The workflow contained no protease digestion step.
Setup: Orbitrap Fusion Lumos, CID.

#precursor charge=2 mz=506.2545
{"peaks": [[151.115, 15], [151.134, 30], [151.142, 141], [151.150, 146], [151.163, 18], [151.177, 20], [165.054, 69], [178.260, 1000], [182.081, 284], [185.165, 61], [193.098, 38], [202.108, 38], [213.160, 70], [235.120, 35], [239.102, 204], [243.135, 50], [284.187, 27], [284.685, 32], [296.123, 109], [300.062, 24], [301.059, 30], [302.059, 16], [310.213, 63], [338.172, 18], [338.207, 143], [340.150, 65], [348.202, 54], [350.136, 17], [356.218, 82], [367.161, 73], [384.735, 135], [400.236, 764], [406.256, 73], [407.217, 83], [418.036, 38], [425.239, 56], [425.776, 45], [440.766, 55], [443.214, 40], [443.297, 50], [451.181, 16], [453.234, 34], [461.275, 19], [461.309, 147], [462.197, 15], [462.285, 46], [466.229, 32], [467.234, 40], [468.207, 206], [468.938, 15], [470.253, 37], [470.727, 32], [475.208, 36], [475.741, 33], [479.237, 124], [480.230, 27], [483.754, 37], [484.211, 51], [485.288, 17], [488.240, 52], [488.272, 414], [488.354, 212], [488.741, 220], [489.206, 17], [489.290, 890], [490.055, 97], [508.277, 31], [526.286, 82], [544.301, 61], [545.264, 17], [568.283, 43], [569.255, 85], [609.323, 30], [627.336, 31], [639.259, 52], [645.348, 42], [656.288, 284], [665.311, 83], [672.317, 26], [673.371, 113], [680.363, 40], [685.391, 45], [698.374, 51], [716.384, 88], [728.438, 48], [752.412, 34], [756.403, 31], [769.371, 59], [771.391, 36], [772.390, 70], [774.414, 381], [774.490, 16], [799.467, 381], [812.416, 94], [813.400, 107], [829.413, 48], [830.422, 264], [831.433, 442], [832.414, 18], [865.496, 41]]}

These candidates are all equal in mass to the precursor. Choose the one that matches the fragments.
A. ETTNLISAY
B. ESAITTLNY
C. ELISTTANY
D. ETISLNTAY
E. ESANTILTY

C fits best.

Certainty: 99%
Ion assignments: 182.081 = y1, 296.123 = y2, 367.161 = y3, 468.207 = y4, 569.255 = y5, 656.288 = y6, 769.371 = y7, 243.135 = b2, 356.218 = b3, 544.301 = b5, 645.348 = b6, 716.384 = b7, 830.422 = b8, 350.136 = y3-17, 451.181 = y4-17, 639.259 = y6-17, 338.207 = b3-18, 425.239 = b4-18, 526.286 = b5-18, 627.336 = b6-18, 698.374 = b7-18, 812.416 = b8-18, 813.400 = b8-17
Looks chimeric with: DVVETQVGY (2+, m/z 505.25): 239.102 = y2, 338.172 = y3, 443.214 = b4, 466.229 = y4, 672.317 = b6, 771.391 = b7